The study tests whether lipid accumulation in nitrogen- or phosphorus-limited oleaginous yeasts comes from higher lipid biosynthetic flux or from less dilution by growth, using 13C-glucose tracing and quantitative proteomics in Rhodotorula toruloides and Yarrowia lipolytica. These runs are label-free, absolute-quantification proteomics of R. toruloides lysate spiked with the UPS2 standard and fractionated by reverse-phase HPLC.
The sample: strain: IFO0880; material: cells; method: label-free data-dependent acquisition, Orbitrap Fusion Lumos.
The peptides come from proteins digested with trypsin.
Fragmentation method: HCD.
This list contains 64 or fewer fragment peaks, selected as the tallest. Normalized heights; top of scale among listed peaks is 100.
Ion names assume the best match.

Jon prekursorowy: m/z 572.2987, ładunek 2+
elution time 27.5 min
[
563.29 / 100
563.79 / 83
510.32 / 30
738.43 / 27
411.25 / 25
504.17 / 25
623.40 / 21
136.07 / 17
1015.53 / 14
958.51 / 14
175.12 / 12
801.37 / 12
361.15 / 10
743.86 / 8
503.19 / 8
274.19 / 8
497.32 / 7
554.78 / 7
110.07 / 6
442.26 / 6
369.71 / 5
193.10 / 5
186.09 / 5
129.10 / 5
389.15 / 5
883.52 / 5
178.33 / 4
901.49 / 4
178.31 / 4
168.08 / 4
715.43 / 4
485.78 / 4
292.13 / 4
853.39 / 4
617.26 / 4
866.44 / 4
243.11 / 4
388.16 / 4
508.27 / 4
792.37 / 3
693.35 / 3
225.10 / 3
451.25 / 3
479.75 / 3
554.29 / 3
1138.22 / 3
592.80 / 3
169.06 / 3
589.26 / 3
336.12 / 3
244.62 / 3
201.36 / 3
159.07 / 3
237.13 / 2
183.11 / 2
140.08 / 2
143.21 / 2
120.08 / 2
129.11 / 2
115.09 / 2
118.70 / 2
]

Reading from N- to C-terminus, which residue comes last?
The residue is arginine (R).

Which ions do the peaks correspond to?
110.07: Imm-H, 129.11: Imm-R, 136.07: Imm-Y, 168.08: b2-18, 169.06: b2-17, 175.12: y1, 186.09: b2, 225.10: b3-18, 243.11: b3, 274.19: y2, 336.12: internal-GYD, 369.71: y6^2+, 388.16: b4-18, 389.15: b4-17, 411.25: y3, 451.25: y7^2+, 479.75: y8^2+, 503.19: b5-18, 504.17: b5-17, 508.27: y9^2+, 510.32: y4, 563.29: prec-18^2+, 563.79: prec-17^2+, 617.26: b6-17, 623.40: y5, 738.43: y6, 853.39: b8-17, 901.49: y7, 958.51: y8, 1015.53: y9

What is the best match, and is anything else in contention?
1. QGGYDIVHVR, 0.99